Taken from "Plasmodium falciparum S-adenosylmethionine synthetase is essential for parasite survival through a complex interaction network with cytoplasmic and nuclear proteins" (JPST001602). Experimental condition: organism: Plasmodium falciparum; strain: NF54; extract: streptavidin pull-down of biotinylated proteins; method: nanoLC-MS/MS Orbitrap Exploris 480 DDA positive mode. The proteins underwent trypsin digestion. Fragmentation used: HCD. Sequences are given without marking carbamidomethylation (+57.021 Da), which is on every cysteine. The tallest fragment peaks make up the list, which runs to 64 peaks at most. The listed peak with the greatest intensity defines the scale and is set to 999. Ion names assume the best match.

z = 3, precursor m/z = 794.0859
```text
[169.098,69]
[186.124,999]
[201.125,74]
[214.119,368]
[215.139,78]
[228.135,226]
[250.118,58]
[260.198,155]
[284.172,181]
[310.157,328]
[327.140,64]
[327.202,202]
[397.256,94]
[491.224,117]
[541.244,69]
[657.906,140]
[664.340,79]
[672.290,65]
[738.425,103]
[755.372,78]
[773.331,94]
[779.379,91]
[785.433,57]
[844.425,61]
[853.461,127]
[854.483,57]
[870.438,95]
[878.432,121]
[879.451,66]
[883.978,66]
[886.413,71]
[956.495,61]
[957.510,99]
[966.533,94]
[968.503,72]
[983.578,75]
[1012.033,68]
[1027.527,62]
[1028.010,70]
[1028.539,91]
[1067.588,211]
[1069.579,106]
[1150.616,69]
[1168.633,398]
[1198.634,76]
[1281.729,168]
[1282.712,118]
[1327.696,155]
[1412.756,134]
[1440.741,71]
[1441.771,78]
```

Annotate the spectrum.
a2: 186.124
b2: 214.119
internal IT: 215.139
internal NI: 228.135
y2: 284.172
b3: 327.202
y3: 397.256
internal ADK[Biotin]: 541.244
internal ADK[Biotin]M: 672.290
y6: 738.425
y7: 853.461
y13 2+: 883.978
y8: 966.533
b7: 968.503
y16 2+: 1027.527
y9: 1067.588
y10-H2O: 1150.616
y10: 1168.633
y11: 1281.729
y12: 1412.756

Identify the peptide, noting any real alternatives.
NVITADK[Biotin]MITTLDNNIIHK, probability 90%

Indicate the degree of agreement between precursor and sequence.
Against the calculated m/z of 794.0836, the error is +2.9 ppm.

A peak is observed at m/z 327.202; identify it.
The ion observed at m/z 327.202 is b3. It represents the first 3 residues (NVI), charge 1+.

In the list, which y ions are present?
y2, y3, y6, y7, y8, y9, y10, y11, y12, y13 and y16.

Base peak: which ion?
Peak at m/z 186.124, assigned a2: the first 2 residues (NV), charge 1+, minus CO.